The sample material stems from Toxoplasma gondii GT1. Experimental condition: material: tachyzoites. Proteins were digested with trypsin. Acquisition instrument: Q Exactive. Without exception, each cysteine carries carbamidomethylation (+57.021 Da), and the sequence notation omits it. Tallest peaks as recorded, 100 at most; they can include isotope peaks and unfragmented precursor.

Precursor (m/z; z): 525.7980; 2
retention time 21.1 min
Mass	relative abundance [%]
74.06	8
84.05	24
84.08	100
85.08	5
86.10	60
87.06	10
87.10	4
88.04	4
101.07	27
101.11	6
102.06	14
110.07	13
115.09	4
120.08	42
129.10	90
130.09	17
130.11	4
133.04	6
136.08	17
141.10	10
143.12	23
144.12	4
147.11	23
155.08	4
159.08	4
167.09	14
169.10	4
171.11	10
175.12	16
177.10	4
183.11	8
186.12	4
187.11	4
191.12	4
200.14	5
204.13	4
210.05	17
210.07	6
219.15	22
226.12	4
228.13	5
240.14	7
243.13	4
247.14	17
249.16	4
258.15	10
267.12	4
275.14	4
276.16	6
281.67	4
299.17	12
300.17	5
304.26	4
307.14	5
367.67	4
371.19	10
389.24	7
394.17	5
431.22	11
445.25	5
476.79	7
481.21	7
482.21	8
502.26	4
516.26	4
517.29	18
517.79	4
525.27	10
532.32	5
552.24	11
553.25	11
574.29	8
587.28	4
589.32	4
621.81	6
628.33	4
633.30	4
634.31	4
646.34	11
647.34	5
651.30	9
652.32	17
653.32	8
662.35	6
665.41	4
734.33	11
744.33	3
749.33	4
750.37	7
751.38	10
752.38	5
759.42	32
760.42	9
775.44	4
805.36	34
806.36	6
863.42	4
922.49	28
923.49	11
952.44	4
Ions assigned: {"84.05": "immonium E-H2O", "84.08": "immonium K-NH3", "85.08": "immonium K-NH3 isotope", "86.10": "immonium L/I", "87.10": "immonium L/I isotope", "101.07": "immonium Q", "101.11": "a1", "102.06": "immonium E", "129.10": "y1-H2O", "130.09": "y1-NH3", "130.11": "y1-H2O isotope", "136.08": "immonium Y", "147.11": "y1", "258.15": "y2-H2O", "275.14": "b2-NH3", "276.16": "y2", "371.19": "int LEQ", "389.24": "y3", "517.29": "prec-NH3++", "517.79": "prec-NH3++ isotope", "628.33": "y5-H2O", "646.34": "y5", "647.34": "y5 isotope", "662.35": "b5", "759.42": "y6", "760.42": "y6 isotope", "775.44": "b6", "922.49": "y7", "923.49": "y7 isotope"}
ID: KYLEQLEK, probability 99%
Modifications: none
Bond coverage: 6 of 7
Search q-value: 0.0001
Protein match: Putative eukaryotic initiation factor-3 subunit 10 (TGGT1_201680, S7WB14)
Residues: 860-867
Neutral mass: 1049.581 Da
Stretches of unproven order: E4-Q5